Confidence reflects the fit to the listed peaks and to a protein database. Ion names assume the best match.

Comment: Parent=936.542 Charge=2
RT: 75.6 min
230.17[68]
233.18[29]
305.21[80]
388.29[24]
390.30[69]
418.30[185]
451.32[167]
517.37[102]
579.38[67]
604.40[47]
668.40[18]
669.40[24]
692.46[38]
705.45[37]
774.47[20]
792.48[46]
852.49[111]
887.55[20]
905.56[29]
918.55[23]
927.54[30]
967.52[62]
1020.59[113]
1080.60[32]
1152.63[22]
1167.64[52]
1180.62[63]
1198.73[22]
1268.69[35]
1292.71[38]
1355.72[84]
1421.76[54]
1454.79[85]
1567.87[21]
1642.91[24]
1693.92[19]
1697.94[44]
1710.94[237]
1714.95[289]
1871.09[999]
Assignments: whole tag = 305.21, a1 = 390.30, b1 = 418.30, y1 = 451.32, b2 = 517.37, y2 = 579.38, b3 = 604.40, y3 = 692.46, b4 = 705.45, b5-H2O = 774.47, b5 = 792.48, y4 = 852.49, b6-H2O = 887.55, b6 = 905.56, precursor-H2O++ = 927.54, y5 = 967.52, b7 = 1020.59, y6 = 1080.60, a8 = 1152.63, y7 = 1167.64, b8 = 1180.62, y8 = 1268.69, y9 = 1355.72, b10 = 1421.76, y10 = 1454.79
Ranking:
1) (+304.21)-IVSTSLDC(+57.02)LQK(+304.21), near certain, 99%
PTMs: a TMTpro tag on the N-terminus, carbamidomethylation on C8 and a TMTpro tag on K11
Molecular formula: C69[13C]14H144N16[15N]4O25S
Calculated mass: 1871.0683 Da
Bonds covered: 10 of 10
Measured neutral mass: 1871.069 Da

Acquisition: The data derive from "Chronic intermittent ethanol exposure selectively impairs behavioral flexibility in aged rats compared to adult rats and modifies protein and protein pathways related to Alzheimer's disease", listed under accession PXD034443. This sample is of Rattus norvegicus origin. Sample conditions: material: hippocampus; time: young adult (8 weeks old at start); tmt mix: ethanol gavage and water gavage rats; fraction: 11. Digest: trypsin. Data acquired on Q Exactive HF.